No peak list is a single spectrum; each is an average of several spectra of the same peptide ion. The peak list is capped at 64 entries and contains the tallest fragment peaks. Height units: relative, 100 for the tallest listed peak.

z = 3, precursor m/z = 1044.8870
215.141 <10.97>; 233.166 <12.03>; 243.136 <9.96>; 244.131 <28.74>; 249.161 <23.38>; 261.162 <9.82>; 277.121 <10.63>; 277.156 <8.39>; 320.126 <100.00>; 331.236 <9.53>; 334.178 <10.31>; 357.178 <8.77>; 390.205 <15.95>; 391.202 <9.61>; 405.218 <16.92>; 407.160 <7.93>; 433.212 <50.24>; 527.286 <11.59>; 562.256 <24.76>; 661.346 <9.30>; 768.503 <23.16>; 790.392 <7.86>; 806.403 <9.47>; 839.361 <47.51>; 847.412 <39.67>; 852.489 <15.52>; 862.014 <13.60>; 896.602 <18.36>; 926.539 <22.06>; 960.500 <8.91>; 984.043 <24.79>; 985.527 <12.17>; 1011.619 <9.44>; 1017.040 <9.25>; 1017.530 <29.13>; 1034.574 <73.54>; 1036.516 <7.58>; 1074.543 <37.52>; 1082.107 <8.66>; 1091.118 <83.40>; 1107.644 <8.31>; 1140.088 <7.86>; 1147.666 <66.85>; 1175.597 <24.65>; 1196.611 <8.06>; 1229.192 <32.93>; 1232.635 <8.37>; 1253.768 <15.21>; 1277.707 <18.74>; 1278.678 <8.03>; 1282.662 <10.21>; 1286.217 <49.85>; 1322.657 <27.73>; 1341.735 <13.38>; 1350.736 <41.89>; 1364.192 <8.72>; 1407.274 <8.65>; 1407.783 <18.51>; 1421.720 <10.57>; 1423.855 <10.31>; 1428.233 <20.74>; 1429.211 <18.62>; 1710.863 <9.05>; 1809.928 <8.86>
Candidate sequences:
#1 [Carbamyl]-EFLENYLLTDEGLEAVNKDKPLGAVALK, firm
Intensity explained: 71%
Cleavages seen: 15 of 27
What each peak is: 215.14 = LT internal; 233.17 = FL-CO internal; 243.14 = LE internal; 244.13 = KD internal; 249.16 = YL-CO internal; 261.16 = FL internal; 277.16 = YL internal; 320.13 = b2; 331.24 = y3; 357.18 = LEN internal; 390.21 = FLE internal; 391.20 = NYL internal; 405.22 = a3; 407.16 = ENY internal; 433.21 = b3; 562.26 = b4; 768.50 = y8; 839.36 = b6; 862.01 = y17(2+); 896.60 = y9; 926.54 = y18(2+); 984.04 = y19(2+); 1011.62 = y10; 1034.57 = y20(2+); 1082.11 = y21-H2O(2+); 1091.12 = y21(2+); 1147.67 = y22(2+); 1229.19 = y23(2+); 1253.77 = y12; 1277.71 = y24-NH3(2+); 1286.22 = y24(2+); 1341.74 = y25-H2O(2+); 1350.74 = y25(2+); 1407.27 = y26(2+); 1407.78 = y26(2+) 13C; 1428.23 = b26-H2O(2+)

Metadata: The sample derives from Escherichia coli. Note that fragmentation was by HCD.